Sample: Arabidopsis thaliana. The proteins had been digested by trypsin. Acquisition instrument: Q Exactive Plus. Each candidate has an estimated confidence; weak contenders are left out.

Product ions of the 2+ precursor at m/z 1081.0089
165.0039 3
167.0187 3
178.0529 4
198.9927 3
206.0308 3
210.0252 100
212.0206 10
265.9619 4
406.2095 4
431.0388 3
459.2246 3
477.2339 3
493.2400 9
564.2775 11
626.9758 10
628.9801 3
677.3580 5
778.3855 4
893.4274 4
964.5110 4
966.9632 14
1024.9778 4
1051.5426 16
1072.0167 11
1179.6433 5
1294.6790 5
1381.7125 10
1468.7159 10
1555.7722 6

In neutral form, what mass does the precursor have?
From (m/z − 1.00728) × 2 we get 2160.003 Da.

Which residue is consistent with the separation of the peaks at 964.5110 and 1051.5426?
With a residue mass of 87.0320, serine (S) matches the gap of 87.0316.

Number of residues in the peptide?
The peptide is 21 residues long.

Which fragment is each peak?
406.2095 (y(4)), 493.2400 (y(5) +S), 564.2775 (y(6) +A), 677.3580 (y(7) +L), 964.5110 (y(10) +SSI), 1051.5426 (y(11) +S), 1179.6433 (y(12) +K), 1294.6790 (y(13) +D), 1381.7125 (y(14) +S), 1468.7159 (y(15) +S), 1555.7722 (y(16) +S), 778.3855 (y(16)++), 893.4274 (y(18)++ +TE), 966.9632 (y(19)++ +F), 477.2339 (b(4)), 459.2246 (b(4)-H2O), 1072.0167 (parent-H2O++)

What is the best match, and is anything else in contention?
IDFTESSSDKSSSILASGSSR
Reliability: 90%

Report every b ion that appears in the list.
b4.

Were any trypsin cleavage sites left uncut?
1 skipped, after K10.

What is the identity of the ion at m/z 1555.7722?
The ion at m/z 1555.7722 is y(16), corresponding to the last 16 residues (SSSDKSSSILASGSSR), charge 1+.

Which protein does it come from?
Ubiquitin-activating enzyme E1 1 (UBA1, P93028), residues 30 to 50; it is shared, with other genes numbering 2.